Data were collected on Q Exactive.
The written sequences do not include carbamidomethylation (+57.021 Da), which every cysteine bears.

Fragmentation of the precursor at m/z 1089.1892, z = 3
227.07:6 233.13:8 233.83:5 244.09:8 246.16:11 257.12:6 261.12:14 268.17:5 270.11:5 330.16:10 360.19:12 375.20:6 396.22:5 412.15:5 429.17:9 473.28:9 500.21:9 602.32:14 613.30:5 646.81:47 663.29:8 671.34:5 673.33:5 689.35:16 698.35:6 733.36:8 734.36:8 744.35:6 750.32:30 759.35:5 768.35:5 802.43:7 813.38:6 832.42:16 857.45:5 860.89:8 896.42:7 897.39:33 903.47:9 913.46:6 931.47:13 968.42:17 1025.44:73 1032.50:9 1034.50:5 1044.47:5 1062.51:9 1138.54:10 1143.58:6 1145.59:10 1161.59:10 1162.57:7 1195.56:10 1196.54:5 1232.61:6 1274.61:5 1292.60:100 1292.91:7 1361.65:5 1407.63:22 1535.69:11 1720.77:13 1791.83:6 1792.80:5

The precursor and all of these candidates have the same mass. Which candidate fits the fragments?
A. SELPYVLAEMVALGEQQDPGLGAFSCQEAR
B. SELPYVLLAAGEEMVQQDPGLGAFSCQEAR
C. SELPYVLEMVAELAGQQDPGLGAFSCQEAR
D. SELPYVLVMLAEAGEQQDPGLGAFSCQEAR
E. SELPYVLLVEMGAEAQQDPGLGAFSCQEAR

Candidate C. Ion types: b and y; matched: 19 for A, 17 for B, 25 for C, 19 for D and 17 for E.

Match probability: 99%
Fragment matches: 1292.60 y12 | 1025.44 y9 | 646.81 y12²⁺ | 897.39 y7 | 750.32 y6 | 1407.63 y13 | 968.42 y8 | 689.35 b6 | 261.12 internal PY | 602.32 internal PYVLE | 931.47 b8 | 1720.77 y16 | 360.19 internal PYV | 1535.69 y14 | 246.16 y2 | 330.16 b3 | 1161.59 b10 | 1138.54 y10 | 1195.56 y11 | 1062.51 b9 | 473.28 internal LPYV | 429.17 internal GQQD | 903.47 a8 | 860.89 y16²⁺ | 233.13 internal PY-CO | 733.36 internal PYVLEM | 663.29 y5 | 244.09 internal QD | 802.43 b7 | 1162.57 b10 iso1 | 1232.61 b11 | 913.46 b8-H2O | 1791.83 y17 | 375.20 y3 | 1143.58 b10-H2O | 257.12 internal QQ | 1274.61 y12-H2O | 270.11 internal DPG | 396.22 internal PGLGA | 671.34 b6-H2O | 768.35 y14²⁺ | 1361.65 b12 | 268.17 internal PGL | 759.35 y14-H2O²⁺